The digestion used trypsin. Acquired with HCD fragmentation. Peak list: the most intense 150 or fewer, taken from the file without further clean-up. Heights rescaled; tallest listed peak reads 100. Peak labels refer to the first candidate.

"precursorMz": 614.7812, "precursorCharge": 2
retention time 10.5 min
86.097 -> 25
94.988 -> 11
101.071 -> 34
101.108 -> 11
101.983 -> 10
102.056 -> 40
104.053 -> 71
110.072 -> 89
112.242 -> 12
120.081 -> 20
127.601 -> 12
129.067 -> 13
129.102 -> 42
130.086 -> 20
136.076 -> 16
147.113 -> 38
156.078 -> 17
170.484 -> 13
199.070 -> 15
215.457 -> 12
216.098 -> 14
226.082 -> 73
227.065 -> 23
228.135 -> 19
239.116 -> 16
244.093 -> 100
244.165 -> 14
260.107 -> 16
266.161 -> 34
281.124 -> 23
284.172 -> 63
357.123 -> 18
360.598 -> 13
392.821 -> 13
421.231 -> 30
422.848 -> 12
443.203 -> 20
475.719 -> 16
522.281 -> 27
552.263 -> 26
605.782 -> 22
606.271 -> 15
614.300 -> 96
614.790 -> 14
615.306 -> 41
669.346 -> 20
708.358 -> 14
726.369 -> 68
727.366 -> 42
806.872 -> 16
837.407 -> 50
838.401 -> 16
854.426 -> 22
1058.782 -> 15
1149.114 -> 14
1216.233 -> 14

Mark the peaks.
244.093 [b2], 110.072 [immonium H], 226.082 [b2-H2O], 104.053 [immonium M], 726.369 [y6], 284.172 [y2], 837.407 [y7-NH3], 727.366 [y6 iso1], 129.102 [y1-H2O], 102.056 [a1], 147.113 [y1], 101.071 [immonium Q], 266.161 [y2-H2O], 421.231 [y3], 522.281 [y4], 227.065 [b2-NH3], 854.426 [y7], 443.203 [int GFTH], 130.086 [y1-NH3], 669.346 [y5], 120.081 [immonium F], 357.123 [b3-H2O], 260.107 [int MQ], 239.116 [int TH], 606.271 [precursor-NH3^2], 708.358 [y6-H2O], 216.098 [a2], 101.108 [immonium K]

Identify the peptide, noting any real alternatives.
{"ENMQGFTHHK": 0.99}

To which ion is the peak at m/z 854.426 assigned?
The peak at m/z 854.426 belongs to y7, i.e. the last 7 residues (QGFTHHK), charge 1+.

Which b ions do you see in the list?
b2.